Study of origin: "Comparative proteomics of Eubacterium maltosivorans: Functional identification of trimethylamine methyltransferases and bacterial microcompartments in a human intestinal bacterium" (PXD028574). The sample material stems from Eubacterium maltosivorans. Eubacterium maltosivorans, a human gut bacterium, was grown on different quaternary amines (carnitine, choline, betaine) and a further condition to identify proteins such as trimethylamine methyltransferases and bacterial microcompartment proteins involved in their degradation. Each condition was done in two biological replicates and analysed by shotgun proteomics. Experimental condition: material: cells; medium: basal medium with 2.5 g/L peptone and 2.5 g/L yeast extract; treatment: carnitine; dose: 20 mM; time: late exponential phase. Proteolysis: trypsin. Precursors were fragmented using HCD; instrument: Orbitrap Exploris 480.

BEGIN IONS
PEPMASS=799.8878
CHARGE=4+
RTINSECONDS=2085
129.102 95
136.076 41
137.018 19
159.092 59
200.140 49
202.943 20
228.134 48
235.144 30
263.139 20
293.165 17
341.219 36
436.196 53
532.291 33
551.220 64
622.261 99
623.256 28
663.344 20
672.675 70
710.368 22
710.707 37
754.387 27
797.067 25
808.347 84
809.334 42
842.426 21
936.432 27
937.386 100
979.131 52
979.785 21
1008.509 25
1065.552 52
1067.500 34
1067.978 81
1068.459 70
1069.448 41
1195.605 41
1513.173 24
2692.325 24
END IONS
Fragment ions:
- y(3), 436.196
- y(4), 551.220
- y(5), 622.261
- y(6), 808.347
- y(7), 937.386
- b(2), 263.139
- b(10)++, 532.291
- b(16)++, 842.426
- b(19)++, 1008.509
- b(19)+++, 672.675
- b(20)+++, 710.368
- b(22)+++, 797.067
- a(2), 235.144
- Imm-Y, 136.076
- Imm-W, 159.092
- b(20)+++ M+1, 710.707
First choice: VYKGSIGTKEPELSGHFGQLMEWADSC[Propionamide]R
How sure: 0.40